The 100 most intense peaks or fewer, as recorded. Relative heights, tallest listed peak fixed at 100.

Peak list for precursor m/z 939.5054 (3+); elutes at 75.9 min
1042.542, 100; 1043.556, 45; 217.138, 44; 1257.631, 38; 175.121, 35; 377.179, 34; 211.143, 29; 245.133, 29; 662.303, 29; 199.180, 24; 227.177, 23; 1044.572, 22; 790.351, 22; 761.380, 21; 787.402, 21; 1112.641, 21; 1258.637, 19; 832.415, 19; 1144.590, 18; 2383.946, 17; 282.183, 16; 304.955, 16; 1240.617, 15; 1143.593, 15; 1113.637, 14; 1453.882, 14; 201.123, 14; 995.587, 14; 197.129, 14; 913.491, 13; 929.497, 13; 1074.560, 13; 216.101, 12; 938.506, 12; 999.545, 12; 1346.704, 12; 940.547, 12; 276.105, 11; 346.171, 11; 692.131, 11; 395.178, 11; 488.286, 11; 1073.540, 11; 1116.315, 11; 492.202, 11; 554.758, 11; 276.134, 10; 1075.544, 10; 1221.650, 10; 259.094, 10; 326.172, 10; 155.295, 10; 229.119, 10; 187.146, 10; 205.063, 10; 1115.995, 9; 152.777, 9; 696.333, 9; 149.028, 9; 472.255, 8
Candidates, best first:
1) LLAGSTTSTVLPFTGLNTPLAVAVDSDR (high, 90%)
Modified residues: none
Theoretical neutral mass: 2815.4967 Da
Precursor error: -0.8 ppm
Intensity explained: 40%
Bonds covered: 10 of 27
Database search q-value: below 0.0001
From protein: Serine/threonine-protein kinase PknD (pknD, P9WI79)
Location: 620-647
Peak identities: y1 (175.12), a2 (199.18), b2 (227.18), PLA internal (282.18), y3 (377.18), y4 (492.20), y6 (662.30), y7 (761.38), y8 (832.42), b10-H2O (913.49), y10 (1042.54), y11 (1143.59), y11 iso1 (1144.59), y12-NH3 (1240.62), y12 (1257.63), y12 iso1 (1258.64)

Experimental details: The sample analysed here came from Mycobacterium tuberculosis. Sample conditions: material: cells; medium: Middlebrook 7H9 with OADC; extract: whole-cell lysate, in-gel trypsin digest. enzyme=trypsin. Recorded on Q Exactive.